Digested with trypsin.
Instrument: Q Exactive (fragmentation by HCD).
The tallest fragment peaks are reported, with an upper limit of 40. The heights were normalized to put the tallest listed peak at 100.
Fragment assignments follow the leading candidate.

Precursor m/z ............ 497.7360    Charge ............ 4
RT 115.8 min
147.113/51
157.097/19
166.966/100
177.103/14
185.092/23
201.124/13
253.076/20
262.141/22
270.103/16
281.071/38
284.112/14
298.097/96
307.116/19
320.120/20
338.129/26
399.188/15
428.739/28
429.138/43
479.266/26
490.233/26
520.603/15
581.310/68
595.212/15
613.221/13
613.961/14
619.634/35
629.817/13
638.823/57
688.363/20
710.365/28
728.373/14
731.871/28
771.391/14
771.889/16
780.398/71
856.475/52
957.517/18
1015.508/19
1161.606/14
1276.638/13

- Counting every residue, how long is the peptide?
  17 residues long.

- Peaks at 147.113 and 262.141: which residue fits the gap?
  gap=115.028; residue=asparagine (N) with deamidation; residue mass=115.027

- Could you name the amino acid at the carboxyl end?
  Lysine (K)

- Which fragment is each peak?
  y1 = 147.113, internal PS-CO = 157.097, internal PS = 185.092, y2 = 262.141, internal C[Carbamidomethyl]H-CO = 270.103, internal C[Carbamidomethyl]H = 298.097, b5++ = 307.116, internal PSVD = 399.188, y7++ = 428.739, b3 = 429.138, y8++ = 479.266, y4 = 490.233, y14+++ = 520.603, y10++ = 581.310, b5-H2O = 595.212, b5 = 613.221, y16+++ = 619.634, y11-H2O++ = 629.817, y11++ = 638.823, y12++ = 688.363, internal PRLPMN[Deamidated] = 710.365, y13++ = 731.871, y14-H2O++ = 771.391, y14-NH3++ = 771.889, y14++ = 780.398, y7 = 856.475, y8 = 957.517, y10 = 1161.606, y11 = 1276.638

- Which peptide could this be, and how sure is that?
  MC[Carbamidomethyl]HPSVDGFTPRLPMN[Deamidated]K
Certainty: 99%

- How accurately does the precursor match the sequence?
  The computed m/z is 497.7351; the error is therefore +1.8 ppm.

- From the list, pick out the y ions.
  y1, y2, y4, y7, y8, y10, y11, y12, y13, y14 and y16.

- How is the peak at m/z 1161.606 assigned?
  At m/z 1161.606 the ion is y10, which denotes the last 10 residues (GFTPRLPMNK), charge 1+.

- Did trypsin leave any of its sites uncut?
  Uncut after R12; total 1.